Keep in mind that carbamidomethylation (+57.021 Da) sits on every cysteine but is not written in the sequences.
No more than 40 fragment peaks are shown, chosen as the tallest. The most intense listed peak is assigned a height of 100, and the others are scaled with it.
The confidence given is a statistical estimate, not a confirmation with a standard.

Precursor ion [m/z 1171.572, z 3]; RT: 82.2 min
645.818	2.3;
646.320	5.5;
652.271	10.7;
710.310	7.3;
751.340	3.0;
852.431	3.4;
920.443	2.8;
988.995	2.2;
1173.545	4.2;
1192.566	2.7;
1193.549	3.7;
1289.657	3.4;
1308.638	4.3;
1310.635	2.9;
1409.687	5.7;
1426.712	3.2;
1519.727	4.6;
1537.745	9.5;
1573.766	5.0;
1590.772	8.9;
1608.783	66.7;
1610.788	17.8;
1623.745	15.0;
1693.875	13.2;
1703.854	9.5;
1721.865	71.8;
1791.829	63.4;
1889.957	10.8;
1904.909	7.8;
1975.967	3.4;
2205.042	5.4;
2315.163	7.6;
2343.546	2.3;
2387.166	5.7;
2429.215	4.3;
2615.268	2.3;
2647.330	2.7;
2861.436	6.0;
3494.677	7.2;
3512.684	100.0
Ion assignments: 652.27 -> y6, 751.34 -> y7, 1623.75 -> y15, 1791.83 -> y17, 1904.91 -> y18, 1975.97 -> y19, 2205.04 -> y21, 710.31 -> b6, 920.44 -> b8, 1308.64 -> b12, 1409.69 -> b13, 1537.75 -> b14, 1608.78 -> b15, 1721.87 -> b16, 1889.96 -> b18, 2315.16 -> b22, 2429.22 -> b23, 2647.33 -> b25, 2861.44 -> b27, 2387.17 -> y23-H2O, 645.82 -> b12-H2O 2+, 1519.73 -> b14-H2O, 1590.77 -> b15-H2O, 1703.85 -> b16-H2O, 852.43 -> b16-H2O 2+, 1693.88 -> a16, 3512.68 -> precursor
Ranking: {"NHLESEPISTTVTQAIPAPTNLNFADVGSDSMR": "90%"}
PTMs: none; Monoisotopic mass: 3511.6889 Da; Residues the ladder does not order: N1-E6, P7-I8, S9-V12, P17-A18, P19-L22, F24-A25, G28-R33

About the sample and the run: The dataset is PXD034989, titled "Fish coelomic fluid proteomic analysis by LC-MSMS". Proteins were subjected to digestion with trypsin. Mass spectrometer used: timsTOF Pro.